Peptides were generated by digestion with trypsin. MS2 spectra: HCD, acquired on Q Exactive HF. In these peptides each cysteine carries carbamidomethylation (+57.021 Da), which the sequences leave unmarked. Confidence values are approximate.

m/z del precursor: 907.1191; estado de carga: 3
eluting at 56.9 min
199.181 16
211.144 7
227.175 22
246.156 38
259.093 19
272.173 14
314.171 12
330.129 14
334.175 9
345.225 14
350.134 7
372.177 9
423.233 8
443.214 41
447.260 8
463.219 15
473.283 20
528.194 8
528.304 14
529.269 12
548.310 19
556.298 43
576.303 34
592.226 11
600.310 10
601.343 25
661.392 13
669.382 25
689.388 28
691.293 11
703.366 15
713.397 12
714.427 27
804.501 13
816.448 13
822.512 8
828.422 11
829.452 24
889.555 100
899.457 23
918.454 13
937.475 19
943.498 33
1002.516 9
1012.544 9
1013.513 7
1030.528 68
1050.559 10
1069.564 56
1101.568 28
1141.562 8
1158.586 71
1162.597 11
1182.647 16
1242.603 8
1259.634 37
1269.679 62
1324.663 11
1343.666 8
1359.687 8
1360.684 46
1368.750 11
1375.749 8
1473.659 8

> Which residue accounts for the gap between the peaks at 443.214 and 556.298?
That is a gap of 113.084, so it matches leucine or isoleucine (L/I) (residue mass 113.084).

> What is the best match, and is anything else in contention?
#1 IAEEIIFGEEEVTTGASNDLQQVAR - 0.99

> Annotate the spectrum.
internal-II-CO 199.181
internal-II 227.175
y_2 246.156
internal-EE 259.093
b_3 314.171
internal-AEE 330.129
y_3 345.225
internal-EEI 372.177
b_4 443.214
y_4 473.283
a_5 528.304
b_5 556.298
y_5 601.343
b_6 669.382
y_6 714.427
b_7 816.448
y_7 829.452
y_8 943.498
b_9 1002.516
y_9 1030.528
y_10 1101.568
y_11-NH3 1141.562
y_11 1158.586
y_12 1259.634
y_13-NH3 1343.666
y_13 1360.684

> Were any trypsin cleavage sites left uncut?
Missed cleavages: none.

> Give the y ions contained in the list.
y2, y3, y4, y5, y6, y7, y8, y9, y10, y11, y12 and y13.